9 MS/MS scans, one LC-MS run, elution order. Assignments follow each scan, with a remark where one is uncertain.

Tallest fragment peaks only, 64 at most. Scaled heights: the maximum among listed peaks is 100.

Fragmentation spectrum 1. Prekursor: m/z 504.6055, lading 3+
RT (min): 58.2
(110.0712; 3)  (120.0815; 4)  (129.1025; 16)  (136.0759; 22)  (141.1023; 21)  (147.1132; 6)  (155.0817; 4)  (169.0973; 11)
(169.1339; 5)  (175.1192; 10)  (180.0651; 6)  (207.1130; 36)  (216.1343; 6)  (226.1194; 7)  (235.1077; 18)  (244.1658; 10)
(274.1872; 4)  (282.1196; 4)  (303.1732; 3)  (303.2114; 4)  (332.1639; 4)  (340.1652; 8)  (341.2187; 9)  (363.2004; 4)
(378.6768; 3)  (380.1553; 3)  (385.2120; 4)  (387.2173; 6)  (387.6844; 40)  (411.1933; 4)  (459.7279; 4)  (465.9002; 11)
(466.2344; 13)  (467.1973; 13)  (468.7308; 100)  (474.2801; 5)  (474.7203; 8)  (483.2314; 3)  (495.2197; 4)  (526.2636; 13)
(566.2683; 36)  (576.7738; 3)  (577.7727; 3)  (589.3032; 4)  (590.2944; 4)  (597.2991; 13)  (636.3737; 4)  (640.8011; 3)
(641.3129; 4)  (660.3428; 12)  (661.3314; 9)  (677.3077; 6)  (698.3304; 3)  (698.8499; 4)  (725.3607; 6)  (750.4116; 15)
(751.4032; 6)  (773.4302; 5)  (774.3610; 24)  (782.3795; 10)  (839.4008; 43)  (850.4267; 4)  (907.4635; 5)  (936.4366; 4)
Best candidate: [Carbamidomethyl]-SHANVPVNTYKPK [0.50]; SH[Carbamidomethyl]ANVPVNTYKPK [0.20]; something unlisted [0.30]
The peaks do not settle the modification site.
Assigned peaks, taking the likeliest candidate: 110.0712: H immonium | 129.1025: y1-H2O | 136.0759: Y immonium | 147.1132: y1 | 244.1658: y2 | 282.1196: b2 | 332.1639: b6^2 | 387.2173: y10^3 | 467.1973: b4 | 566.2683: b5 | 636.3737: y5 | 750.4116: y6

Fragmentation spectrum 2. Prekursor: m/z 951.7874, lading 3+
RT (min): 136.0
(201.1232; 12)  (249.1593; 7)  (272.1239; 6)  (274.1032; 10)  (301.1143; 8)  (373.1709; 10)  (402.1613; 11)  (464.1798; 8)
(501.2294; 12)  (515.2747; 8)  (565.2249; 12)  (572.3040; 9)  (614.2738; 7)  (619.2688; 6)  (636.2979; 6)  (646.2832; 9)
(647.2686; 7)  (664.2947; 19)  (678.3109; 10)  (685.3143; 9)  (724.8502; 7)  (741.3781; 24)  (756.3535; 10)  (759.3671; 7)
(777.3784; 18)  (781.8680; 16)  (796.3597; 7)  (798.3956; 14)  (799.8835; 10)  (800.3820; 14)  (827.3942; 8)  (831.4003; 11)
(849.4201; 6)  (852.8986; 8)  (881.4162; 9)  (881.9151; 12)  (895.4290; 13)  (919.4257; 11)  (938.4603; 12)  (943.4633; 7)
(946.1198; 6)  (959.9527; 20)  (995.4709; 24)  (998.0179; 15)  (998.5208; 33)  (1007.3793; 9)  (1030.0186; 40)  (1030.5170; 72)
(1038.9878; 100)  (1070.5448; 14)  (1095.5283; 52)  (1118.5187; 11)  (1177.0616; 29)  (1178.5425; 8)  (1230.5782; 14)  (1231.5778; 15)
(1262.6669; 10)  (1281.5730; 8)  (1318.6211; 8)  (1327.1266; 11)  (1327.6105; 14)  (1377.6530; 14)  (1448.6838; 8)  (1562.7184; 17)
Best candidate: VTGDQYISAEQVNAFC[Carbamidomethyl]GSK[Carbamidomethyl]PEPEAAK [0.40]; VTGDQYISAEQVNAFC[Carbamidomethyl]GSKPEPE[Carbamidomethyl]AAK [0.20]; VTGDQYISAEQVNAFC[Carbamidomethyl]GSKPEPEAAK[Carbamidomethyl] [0.05]; VTGDQYISAEQVNAFC[Carbamidomethyl]GSKPE[Carbamidomethyl]PEAAK [0.05]; something unlisted [0.30]
The peaks do not settle the modification site.
Assigned peaks, taking the likeliest candidate: 201.1232: b2 | 272.1239: int. EAA | 274.1032: int. TGD | 301.1143: int. GDQ | 373.1709: b4 | 402.1613: int. TGDQ | 464.1798: int. GDQY | 501.2294: b5 | 636.2979: a6 | 646.2832: b6-H2O | 647.2686: b6-NH3 | 664.2947: b6 | 724.8502: y13^2 | 741.3781: y7 | 759.3671: b7-H2O | 777.3784: b7 | 781.8680: y14^2 | 831.4003: y15^2 | 895.4290: y16^2 | 959.9527: y17^2 | 995.4709: y18^2 | 1038.9878: y19^2 | 1070.5448: y10 | 1095.5283: y20^2 | 1177.0616: y21^2 | 1230.5782: y11 | 1231.5778: y11 13C | 1327.1266: y24^2 | 1377.6530: y12 | 1448.6838: y13 | 1562.7184: y14

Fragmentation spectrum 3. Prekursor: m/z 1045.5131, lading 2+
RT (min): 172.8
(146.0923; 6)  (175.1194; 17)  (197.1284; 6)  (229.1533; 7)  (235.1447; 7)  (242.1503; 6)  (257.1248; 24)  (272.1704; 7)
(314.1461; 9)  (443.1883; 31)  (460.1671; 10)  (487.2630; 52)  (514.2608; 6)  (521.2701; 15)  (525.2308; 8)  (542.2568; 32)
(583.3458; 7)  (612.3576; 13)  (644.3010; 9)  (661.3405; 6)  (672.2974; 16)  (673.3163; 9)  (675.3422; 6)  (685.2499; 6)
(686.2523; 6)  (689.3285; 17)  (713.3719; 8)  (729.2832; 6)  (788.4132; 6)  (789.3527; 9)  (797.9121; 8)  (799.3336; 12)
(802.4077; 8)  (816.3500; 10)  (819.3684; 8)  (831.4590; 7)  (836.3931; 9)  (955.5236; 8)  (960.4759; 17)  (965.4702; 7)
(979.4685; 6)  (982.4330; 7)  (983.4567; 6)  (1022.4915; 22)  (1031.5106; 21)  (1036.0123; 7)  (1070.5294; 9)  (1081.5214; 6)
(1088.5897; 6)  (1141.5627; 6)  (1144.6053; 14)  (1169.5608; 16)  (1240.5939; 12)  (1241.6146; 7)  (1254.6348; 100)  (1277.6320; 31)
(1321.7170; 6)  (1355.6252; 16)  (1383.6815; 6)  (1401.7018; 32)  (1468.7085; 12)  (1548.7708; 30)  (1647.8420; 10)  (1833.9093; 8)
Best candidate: [Carbamidomethyl]-AQGEVFFPSDLETPAATPR [0.50]; something unlisted [0.50]
Assigned peaks: 175.1194: y1 | 257.1248: b2 | 272.1704: y2 | 314.1461: b3 | 443.1883: b4 | 514.2608: a5 | 525.2308: b5-NH3 | 542.2568: b5 | 672.2974: b6-NH3 | 689.3285: b6 | 819.3684: b7-NH3 | 836.3931: b7 | 955.5236: y9 | 1254.6348: y12 | 1383.6815: y13-H2O | 1401.7018: y13 | 1548.7708: y14 | 1647.8420: y15 | 1833.9093: y17

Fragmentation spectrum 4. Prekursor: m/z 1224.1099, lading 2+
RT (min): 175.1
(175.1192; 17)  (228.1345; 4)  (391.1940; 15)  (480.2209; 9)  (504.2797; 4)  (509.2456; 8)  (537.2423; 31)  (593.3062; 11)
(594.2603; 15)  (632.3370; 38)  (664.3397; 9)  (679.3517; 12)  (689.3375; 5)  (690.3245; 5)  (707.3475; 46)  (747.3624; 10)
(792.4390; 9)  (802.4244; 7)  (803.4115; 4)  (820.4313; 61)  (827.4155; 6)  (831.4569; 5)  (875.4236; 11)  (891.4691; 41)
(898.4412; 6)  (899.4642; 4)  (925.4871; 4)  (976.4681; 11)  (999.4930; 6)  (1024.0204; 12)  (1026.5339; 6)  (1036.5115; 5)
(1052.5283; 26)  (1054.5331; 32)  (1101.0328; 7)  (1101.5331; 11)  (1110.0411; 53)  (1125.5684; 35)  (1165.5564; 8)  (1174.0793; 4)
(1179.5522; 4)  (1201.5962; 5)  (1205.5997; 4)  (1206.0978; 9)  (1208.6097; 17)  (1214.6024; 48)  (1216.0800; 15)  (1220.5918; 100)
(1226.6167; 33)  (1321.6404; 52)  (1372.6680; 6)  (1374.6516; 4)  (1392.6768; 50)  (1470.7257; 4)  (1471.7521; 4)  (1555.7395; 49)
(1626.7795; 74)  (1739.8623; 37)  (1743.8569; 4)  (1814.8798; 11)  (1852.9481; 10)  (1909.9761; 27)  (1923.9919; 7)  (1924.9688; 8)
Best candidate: VQN[Deamidated]GHGLIAYATPFTQDQLSER selected as M+1 [0.90]
Modified residues: deamidation on N3; Calculated monoisotopic mass: 2445.1925 Da
Assigned peaks: 175.1192: y1 | 228.1345: b2 | 391.1940: y3 | 504.2797: y4 | 509.2456: a5 | 537.2423: b5 | 594.2603: b6 | 632.3370: y5 | 679.3517: a7 | 689.3375: b7-H2O | 690.3245: b7-NH3 | 707.3475: b7 | 747.3624: y6 | 792.4390: a8 | 802.4244: b8-H2O | 803.4115: b8-NH3 | 820.4313: b8 | 875.4236: y7 | 891.4691: b9 | 976.4681: y8 | 1024.0204: y18^2 | 1026.5339: a10 | 1052.5283: y19^2 | 1054.5331: b10 | 1101.0328: y20-H2O^2 | 1101.5331: y20-NH3^2 | 1110.0411: y20^2 | 1125.5684: b11 | 1165.5564: y21-NH3^2 | 1174.0793: y21^2 | 1208.6097: b12-H2O | 1214.6024: p-H2O^2 | 1220.5918: y10 | 1226.6167: b12 | 1321.6404: y11 | 1392.6768: y12 | 1555.7395: y13 | 1626.7795: y14 | 1739.8623: y15 | 1814.8798: b17 | 1852.9481: y16 | 1909.9761: y17

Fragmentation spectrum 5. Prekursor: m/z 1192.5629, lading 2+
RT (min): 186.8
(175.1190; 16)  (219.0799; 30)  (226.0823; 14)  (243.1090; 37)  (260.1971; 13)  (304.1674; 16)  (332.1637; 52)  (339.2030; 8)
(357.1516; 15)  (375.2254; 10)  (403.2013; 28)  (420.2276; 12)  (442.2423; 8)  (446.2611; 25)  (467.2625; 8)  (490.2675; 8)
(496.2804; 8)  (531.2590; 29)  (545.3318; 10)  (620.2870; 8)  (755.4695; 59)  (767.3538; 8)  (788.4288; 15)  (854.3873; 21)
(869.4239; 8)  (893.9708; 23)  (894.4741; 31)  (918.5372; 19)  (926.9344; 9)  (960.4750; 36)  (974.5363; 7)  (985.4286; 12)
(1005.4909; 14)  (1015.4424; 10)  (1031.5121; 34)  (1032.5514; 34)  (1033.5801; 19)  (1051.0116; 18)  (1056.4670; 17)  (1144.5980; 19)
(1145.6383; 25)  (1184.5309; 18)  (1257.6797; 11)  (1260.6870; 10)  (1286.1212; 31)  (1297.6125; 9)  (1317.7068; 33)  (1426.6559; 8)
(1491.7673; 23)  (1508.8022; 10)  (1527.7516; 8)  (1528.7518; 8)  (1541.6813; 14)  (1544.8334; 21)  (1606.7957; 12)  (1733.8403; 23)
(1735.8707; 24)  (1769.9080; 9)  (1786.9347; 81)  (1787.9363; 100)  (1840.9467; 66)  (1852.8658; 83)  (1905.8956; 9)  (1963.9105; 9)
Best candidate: M[Oxidation]ALAQPTLDEIQAMSFDEQTK selected as M+1 [0.99]
Modified residues: oxidation on M1; Calculated monoisotopic mass: 2382.1083 Da
Assigned peaks: 219.0799: b2 | 304.1674: a3 | 332.1637: b3 | 339.2030: b4-CH4SO | 403.2013: b4 | 467.2625: b5-CH4SO | 531.2590: b5 | 620.2870: y5 | 767.3538: y6 | 854.3873: y7 | 926.9344: y16^2 | 985.4286: y8 | 1056.4670: y9 | 1184.5309: y10 | 1297.6125: y11 | 1426.6559: y12 | 1541.6813: y13 | 1852.8658: y16 | 1963.9105: y17-NH3

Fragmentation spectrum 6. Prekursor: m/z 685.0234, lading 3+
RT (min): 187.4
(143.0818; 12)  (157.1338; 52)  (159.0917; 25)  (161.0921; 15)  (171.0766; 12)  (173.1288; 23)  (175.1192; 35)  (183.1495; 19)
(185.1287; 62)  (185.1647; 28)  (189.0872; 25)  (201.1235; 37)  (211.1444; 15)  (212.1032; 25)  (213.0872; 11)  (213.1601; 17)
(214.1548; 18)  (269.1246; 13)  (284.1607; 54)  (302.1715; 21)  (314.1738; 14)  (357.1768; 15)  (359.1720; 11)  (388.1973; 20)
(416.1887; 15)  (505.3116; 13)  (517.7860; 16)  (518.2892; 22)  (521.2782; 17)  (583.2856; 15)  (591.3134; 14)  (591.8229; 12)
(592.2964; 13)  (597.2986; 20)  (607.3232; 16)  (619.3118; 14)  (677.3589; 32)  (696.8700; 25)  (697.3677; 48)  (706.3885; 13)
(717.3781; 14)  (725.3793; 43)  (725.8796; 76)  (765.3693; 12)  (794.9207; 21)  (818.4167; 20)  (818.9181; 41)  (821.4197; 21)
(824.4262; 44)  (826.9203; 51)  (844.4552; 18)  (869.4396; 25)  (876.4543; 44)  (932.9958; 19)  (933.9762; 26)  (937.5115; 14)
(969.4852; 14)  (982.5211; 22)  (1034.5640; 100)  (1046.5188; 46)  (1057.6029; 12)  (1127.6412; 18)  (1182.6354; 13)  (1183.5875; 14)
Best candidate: STLVNELLHPALEN[Deamidated]GLGM[Oxidation]K [0.70]; something unlisted [0.30]
Assigned peaks: 161.0921: a2 | 171.0766: b2-H2O | 189.0872: b2 | 284.1607: b3-H2O | 302.1715: b3 | 314.1738: int. ALE | 357.1768: int. NEL | 521.2782: y5 | 583.2856: y11-H2O^2 | 592.2964: y11^2 | 696.8700: y13-NH3^2 | 794.9207: y15-CH4SO^2 | 826.9203: y15^2 | 844.4552: y16-CH4SO^2 | 876.4543: y16^2 | 932.9958: y17^2 | 982.5211: y10-CH4SO | 1046.5188: y10 | 1183.5875: y11

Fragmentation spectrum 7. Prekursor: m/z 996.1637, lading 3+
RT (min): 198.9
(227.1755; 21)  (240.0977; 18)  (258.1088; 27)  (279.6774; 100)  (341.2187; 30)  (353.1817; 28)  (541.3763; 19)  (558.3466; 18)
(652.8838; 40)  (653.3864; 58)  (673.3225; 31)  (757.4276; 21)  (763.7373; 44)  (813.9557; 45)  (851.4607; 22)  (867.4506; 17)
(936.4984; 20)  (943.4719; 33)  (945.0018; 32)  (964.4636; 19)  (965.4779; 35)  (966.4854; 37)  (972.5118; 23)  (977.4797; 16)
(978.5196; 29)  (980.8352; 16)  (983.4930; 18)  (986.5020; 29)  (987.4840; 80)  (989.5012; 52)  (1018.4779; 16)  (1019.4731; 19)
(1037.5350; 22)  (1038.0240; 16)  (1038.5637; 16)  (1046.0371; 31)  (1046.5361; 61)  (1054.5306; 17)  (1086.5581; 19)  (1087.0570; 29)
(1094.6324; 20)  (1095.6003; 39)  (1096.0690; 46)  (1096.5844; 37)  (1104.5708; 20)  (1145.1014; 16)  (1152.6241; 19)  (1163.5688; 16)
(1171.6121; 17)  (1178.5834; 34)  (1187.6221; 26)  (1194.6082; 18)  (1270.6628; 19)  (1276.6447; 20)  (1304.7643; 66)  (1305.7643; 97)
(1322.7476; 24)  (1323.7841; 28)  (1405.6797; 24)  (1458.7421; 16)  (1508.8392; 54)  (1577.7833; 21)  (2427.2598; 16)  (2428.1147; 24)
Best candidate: ASTSSFDVVSDFDRQELVNTLDQVRR selected as M+2 [0.60]; something unlisted [0.40]
Assigned peaks: 279.6774: y4^2 | 558.3466: y4 | 813.9557: y13^2 | 936.4984: y15-NH3^2 | 945.0018: y15^2 | 989.5012: p-H2O^3 | 1046.0371: y17^2 | 1046.5361: y17^2 13C | 1086.5581: y18-H2O^2 | 1087.0570: y18-NH3^2 | 1145.1014: y19^2 | 1405.6797: b25^2

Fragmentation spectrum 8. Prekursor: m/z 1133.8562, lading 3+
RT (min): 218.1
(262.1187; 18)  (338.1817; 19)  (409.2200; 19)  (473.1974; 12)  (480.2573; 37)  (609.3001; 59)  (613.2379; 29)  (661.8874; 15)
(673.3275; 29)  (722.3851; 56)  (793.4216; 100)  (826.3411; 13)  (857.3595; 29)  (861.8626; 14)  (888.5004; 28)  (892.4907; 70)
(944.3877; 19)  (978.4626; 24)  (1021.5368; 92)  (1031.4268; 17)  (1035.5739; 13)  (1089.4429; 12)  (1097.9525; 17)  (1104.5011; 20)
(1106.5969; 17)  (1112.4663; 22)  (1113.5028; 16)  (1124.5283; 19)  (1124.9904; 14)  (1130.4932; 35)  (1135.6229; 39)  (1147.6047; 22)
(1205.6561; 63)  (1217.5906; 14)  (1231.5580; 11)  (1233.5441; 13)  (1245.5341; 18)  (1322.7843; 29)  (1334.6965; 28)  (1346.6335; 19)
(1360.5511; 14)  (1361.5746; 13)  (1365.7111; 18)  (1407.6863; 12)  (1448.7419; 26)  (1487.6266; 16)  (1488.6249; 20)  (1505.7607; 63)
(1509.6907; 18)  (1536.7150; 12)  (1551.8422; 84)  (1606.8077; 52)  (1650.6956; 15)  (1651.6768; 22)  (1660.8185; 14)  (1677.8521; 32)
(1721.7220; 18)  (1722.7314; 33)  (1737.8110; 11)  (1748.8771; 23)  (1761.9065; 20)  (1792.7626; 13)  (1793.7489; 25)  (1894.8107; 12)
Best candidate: VHSEC[Carbamidomethyl]PFSSVN[Deamidated]DQYAATGNEALEVAIEAAYR [0.98]
Modified residues: carbamidomethylation on C5 and deamidation on N11; Calculated monoisotopic mass: 3398.5361 Da; Error: +3.1 ppm
Assigned peaks: 338.1817: y2 | 409.2200: y3 | 480.2573: y4 | 609.3001: y5 | 613.2379: b5 | 722.3851: y6 | 793.4216: y7 | 826.3411: b14^2 | 857.3595: b7 | 861.8626: b15^2 | 892.4907: y8 | 944.3877: b8 | 1021.5368: y9 | 1031.4268: b9 | 1089.4429: b20-NH3^2 | 1097.9525: b20^2 | 1130.4932: b10 | 1205.6561: y11 | 1245.5341: b11 | 1334.6965: y12 | 1360.5511: b12 | 1448.7419: y13 | 1488.6249: b13 | 1505.7607: y14 | 1606.8077: y15 | 1651.6768: b14 | 1660.8185: y16-NH3 | 1677.8521: y16 | 1748.8771: y17 | 1793.7489: b16 | 1894.8107: b17

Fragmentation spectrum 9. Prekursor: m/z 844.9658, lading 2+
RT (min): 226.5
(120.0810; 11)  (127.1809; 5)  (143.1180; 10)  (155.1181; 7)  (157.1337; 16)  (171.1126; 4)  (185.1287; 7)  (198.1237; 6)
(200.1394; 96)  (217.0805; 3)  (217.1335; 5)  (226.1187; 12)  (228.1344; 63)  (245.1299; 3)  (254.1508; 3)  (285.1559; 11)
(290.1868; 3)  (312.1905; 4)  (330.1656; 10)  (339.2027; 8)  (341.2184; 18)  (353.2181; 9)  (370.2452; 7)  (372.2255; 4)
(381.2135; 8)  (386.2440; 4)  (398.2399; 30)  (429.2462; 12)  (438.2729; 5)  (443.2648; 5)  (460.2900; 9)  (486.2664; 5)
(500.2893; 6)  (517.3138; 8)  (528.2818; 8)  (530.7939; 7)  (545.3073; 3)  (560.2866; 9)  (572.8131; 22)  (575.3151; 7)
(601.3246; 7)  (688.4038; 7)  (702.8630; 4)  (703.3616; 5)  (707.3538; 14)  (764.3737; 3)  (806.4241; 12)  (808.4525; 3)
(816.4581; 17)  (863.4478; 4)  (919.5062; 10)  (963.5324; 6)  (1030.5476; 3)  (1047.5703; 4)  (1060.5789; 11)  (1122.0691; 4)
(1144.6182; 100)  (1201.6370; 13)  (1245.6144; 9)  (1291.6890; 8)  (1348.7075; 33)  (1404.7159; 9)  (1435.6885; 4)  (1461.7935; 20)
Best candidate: [Carbamidomethyl]-GILGFPQIVFMGGPAK [0.70]; something unlisted [0.30]
Assigned peaks: 120.0810: F immonium | 143.1180: int. LG-CO | 171.1126: int. LG | 198.1237: int. PQ-CO | 200.1394: a2 | 217.1335: int. FP-CO | 226.1187: int. PQ | 228.1344: b2 | 245.1299: int. FP | 339.2027: int. PQI | 341.2184: b3 | 370.2452: a4 | 372.2255: y4 | 398.2399: b4 | 429.2462: y5 | 438.2729: int. PQIV | 517.3138: a5 | 545.3073: b5 | 560.2866: y6 | 572.8131: y11^2 | 707.3538: y7 | 806.4241: y8 | 919.5062: y9 | 1030.5476: y10-NH3 | 1047.5703: y10 | 1144.6182: y11 | 1291.6890: y12 | 1348.7075: y13 | 1461.7935: y14

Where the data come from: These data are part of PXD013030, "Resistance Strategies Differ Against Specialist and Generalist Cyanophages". Conditions of this sample: organism: Synechococcus; treatment: cyanophage infection. Digestion was done with trypsin. Fragmentation was carried out by HCD, with Q Exactive as the instrument.